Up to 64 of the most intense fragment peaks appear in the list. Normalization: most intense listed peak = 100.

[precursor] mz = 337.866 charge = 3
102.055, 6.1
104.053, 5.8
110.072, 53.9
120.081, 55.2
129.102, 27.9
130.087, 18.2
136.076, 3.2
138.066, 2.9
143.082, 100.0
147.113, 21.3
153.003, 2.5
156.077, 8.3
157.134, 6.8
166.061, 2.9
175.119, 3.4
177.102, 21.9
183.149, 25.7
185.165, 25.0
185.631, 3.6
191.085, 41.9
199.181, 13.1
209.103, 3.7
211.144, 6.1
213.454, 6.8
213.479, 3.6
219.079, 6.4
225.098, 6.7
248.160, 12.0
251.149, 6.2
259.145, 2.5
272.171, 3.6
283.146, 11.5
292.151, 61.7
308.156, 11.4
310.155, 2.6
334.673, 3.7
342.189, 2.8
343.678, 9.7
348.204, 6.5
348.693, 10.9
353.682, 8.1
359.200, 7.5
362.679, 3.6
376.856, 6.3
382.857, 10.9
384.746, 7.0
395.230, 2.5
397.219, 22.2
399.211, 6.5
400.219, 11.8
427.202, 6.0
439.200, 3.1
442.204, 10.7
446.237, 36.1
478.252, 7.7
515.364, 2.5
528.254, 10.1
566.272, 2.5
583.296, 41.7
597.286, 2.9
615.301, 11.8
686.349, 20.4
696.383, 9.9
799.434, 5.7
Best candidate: VIIAHTETK [0.99]
PTMs: none; Elemental formula: C45H78N12O14; Calculated mass: 1010.5760 Da; Explained intensity: 27%; Backbone bonds with an ion: 6 of 8; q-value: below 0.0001; Protein's organism: Mus musculus; Observed mass: 1010.576 Da; Residues the ladder does not order: V1-I2, T6-E7
Assignments: 102.055 imm(E) | 110.072 imm(H) | 129.102 y1-H2O | 130.087 y1-NH3 | 147.113 y1 | 185.165 a2 | 248.160 y2 | 308.156 y5++ | 334.673 y6-H2O++ | 343.678 y6++ | 400.219 y7++ | 478.252 y4 | 686.349 y6 | 799.434 y7

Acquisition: The biological source of the sample is Mus musculus. The sample: strain: C57BL/10J; extract: SDS lysate, MED FASP LysC and trypsin digest. Cleavage enzyme: trypsin. Setup: Q Exactive HF, HCD.